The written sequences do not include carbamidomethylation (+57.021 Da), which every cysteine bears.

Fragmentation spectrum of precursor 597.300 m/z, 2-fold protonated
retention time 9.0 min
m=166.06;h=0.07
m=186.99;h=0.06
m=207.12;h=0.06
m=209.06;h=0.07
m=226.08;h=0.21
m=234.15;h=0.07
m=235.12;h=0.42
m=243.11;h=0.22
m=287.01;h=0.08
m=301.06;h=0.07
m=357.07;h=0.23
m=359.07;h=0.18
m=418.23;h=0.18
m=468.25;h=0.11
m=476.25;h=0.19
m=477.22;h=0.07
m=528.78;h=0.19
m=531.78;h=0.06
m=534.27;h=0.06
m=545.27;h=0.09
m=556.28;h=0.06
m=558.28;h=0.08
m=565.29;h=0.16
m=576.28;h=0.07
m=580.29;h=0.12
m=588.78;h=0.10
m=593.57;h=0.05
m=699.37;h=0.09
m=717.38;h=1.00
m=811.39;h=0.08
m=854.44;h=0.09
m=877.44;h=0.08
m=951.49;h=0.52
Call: NQPHPTTPSSK
Assignment confidence: confident, 99%
Theoretical neutral mass: 1192.5836 Da | Bonds covered: 5 of 10 | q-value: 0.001 | From protein: 14 kDa proline-rich protein DC2.15-like (LOC104247326, A0A1U7YI39) | Position in protein: 36-46 | Precursor neutral mass: 1192.585 Da | Order taken from the database: N1-Q2, P5-T7, P8-S9, S10-K11
Explained peaks:
m=166.06;h=0.07 "n/a"
m=186.99;h=0.06 "n/a"
m=207.12;h=0.06 "int. PH-CO"
m=209.06;h=0.07 "n/a"
m=226.08;h=0.21 "b2-NH3"
m=234.15;h=0.07 "y2"
m=235.12;h=0.42 "int. PH"
m=243.11;h=0.22 "b2"
m=287.01;h=0.08 "n/a"
m=301.06;h=0.07 "n/a"
m=357.07;h=0.23 "n/a"
m=359.07;h=0.18 "n/a"
m=418.23;h=0.18 "y4"
m=468.25;h=0.11 "n/a"
m=476.25;h=0.19 "y9^2+"
m=477.22;h=0.07 "b4"
m=528.78;h=0.19 "n/a"
m=531.78;h=0.06 "n/a"
m=534.27;h=0.06 "n/a"
m=545.27;h=0.09 "n/a"
m=556.28;h=0.06 "n/a"
m=558.28;h=0.08 "n/a"
m=565.29;h=0.16 "n/a"
m=576.28;h=0.07 "n/a"
m=580.29;h=0.12 "n/a"
m=588.78;h=0.10 "precursor-NH3^2+"
m=593.57;h=0.05 "n/a"
m=699.37;h=0.09 "y7-H2O"
m=717.38;h=1.00 "y7"
m=811.39;h=0.08 "n/a"
m=854.44;h=0.09 "y8"
m=877.44;h=0.08 "n/a"
m=951.49;h=0.52 "y9"

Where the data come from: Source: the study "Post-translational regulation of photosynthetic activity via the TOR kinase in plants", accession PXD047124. Sampled organism(s): Nicotiana benthamiana. The sample: material: leaf; treatment: vehicle (DMSO). Cleavage enzyme: trypsin. Tandem mass spectra were obtained on Q Exactive by means of HCD fragmentation.